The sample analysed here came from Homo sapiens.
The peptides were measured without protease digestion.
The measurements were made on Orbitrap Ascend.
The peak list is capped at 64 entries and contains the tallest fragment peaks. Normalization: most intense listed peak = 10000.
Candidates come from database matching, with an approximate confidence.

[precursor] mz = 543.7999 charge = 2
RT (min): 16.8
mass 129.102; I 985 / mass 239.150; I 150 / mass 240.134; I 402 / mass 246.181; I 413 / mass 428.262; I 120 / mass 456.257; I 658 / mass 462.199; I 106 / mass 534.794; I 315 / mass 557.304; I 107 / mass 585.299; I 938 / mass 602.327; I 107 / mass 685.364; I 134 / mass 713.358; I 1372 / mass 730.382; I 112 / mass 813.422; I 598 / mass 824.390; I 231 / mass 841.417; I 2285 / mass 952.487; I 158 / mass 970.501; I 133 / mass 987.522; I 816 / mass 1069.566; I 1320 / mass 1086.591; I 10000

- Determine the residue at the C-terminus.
  That is valine (V).

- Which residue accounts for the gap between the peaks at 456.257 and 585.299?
  The observed gap, 129.042, agrees with the residue mass of glutamate (E), 129.043.

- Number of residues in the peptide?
  Peptide length = 9 residues.

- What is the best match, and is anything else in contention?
  * REAVEQQKV (confident)

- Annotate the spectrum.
  1086.591 precursor
841.417 b7
713.358 b6
585.299 b5
456.257 b4
813.422 a7
246.181 y2
534.794 precursor-18(2+)
824.390 b7-17
952.487 b8-17
685.364 a6
428.262 a4
557.304 a5

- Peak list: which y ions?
  y2.

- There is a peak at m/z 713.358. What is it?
  You are looking at b6 at m/z 713.358, which corresponds to the first 6 residues (REAVEQ), charge 1+.

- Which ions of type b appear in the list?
  b4, b5, b6 and b7.